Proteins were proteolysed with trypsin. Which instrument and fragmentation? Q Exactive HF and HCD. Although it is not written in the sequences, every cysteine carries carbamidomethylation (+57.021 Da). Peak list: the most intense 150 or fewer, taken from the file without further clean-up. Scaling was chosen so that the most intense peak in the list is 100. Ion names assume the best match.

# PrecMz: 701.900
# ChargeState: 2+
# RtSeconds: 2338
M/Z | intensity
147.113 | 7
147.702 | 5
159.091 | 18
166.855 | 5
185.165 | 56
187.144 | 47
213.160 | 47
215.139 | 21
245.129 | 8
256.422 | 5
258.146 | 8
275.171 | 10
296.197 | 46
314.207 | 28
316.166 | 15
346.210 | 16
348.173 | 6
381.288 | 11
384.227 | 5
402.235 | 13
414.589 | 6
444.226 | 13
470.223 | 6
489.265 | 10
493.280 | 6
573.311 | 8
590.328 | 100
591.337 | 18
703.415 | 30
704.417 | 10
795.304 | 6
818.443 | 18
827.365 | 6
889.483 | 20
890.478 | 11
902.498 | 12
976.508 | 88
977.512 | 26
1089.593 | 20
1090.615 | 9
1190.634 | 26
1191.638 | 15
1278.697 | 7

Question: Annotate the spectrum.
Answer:
y1 147.113
a2 185.165
internal LT-CO 187.144
b2 213.160
internal LT 215.139
internal PF 245.129
y2-NH3 258.146
y2 275.171
b3-H2O 296.197
b3 314.207
internal PFA 316.166
y3 346.210
internal PFAQ 444.226
y4 493.280
y5-NH3 573.311
y5 590.328
y5 iso1 591.337
y7 818.443
y8 889.483
y9 976.508
y9 iso1 977.512
y10 1089.593
y11 1190.634
y11 iso1 1191.638

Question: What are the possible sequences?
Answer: VLTISADLPFAQK (prob. 0.99)

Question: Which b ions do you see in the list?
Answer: b2 and b3.

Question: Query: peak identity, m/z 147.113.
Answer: The signal at m/z 147.113 corresponds to y1, namely the last residue (K), charge 1+.

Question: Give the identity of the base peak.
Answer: The ion y5 gives the peak at m/z 590.328; it corresponds to the last 5 residues (PFAQK), charge 1+.